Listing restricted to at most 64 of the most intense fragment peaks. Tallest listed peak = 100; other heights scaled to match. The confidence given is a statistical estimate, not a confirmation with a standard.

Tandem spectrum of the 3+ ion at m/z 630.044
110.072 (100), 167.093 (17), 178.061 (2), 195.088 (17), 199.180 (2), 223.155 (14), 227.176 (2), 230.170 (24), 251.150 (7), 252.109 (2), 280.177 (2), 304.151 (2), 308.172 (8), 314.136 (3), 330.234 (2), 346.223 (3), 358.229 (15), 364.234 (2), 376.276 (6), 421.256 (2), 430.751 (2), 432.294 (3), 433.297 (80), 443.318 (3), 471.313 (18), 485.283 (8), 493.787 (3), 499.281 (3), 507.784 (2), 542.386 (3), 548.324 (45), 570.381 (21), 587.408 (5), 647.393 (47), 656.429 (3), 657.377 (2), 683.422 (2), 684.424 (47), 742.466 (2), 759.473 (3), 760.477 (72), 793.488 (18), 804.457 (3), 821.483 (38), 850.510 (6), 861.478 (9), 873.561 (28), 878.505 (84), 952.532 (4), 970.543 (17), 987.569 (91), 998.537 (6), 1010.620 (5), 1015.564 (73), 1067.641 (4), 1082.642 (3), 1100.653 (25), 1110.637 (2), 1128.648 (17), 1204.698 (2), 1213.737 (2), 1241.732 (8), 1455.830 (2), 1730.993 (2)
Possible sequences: {"(tmt)-QLVNHGHILVDGK(tmt)": "secure"}
Modified residues: a TMT 6/10/11-plex tag on the N-terminus and a TMT 6/10/11-plex tag on K13 | Chemical formula: C79[13C]8H144N22[15N]2O22 | Explained intensity: 94% | Species: Staphylococcus aureus | Neutral mass: 1887.110 Da
Fragment annotation:
110.072 100 immonium H
167.093 17 internal-HG-CO
178.061 2 unassigned
195.088 17 internal-HG
199.180 2 internal-IL-CO
223.155 14 internal-HI-CO
227.176 2 internal-IL
230.170 24 intact tag
251.150 7 internal-HI
252.109 2 internal-NH
280.177 2 unassigned
304.151 2 unassigned
308.172 8 internal-GHI
314.136 3 unassigned
330.234 2 a(1)
346.223 3 unassigned
358.229 15 b(1)
364.234 2 internal-HIL
376.276 6 y(1)
421.256 2 internal-GHIL
430.751 2 b(6)-H2O^2+
432.294 3 unassigned
433.297 80 y(2)
443.318 3 a(2)
471.313 18 b(2)
485.283 8 unassigned
493.787 3 unassigned
499.281 3 b(7)-H2O^2+
507.784 2 unassigned
542.386 3 a(3)
548.324 45 y(3)
570.381 21 b(3)
587.408 5 unassigned
647.393 47 y(4)
656.429 3 a(4)
657.377 2 unassigned
683.422 2 unassigned
684.424 47 b(4)
742.466 2 y(5)-H2O
759.473 3 unassigned
760.477 72 y(5)
793.488 18 a(5)
804.457 3 b(5)-NH3
821.483 38 b(5)
850.510 6 a(6)
861.478 9 b(6)-NH3
873.561 28 y(6)
878.505 84 b(6)
952.532 4 unassigned
970.543 17 unassigned
987.569 91 a(7)
998.537 6 b(7)-NH3
1010.620 5 y(7)
1015.564 73 b(7)
1067.641 4 y(8)
1082.642 3 unassigned
1100.653 25 a(8)
1110.637 2 b(8)-H2O
1128.648 17 b(8)
1204.698 2 y(9)
1213.737 2 a(9)
1241.732 8 b(9)
1455.830 2 b(11)
1730.993 2 unassigned

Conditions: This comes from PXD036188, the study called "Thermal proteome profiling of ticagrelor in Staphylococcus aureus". The biological source of the sample is Staphylococcus aureus. The protein sample was treated with trypsin for digestion. Run on Q Exactive.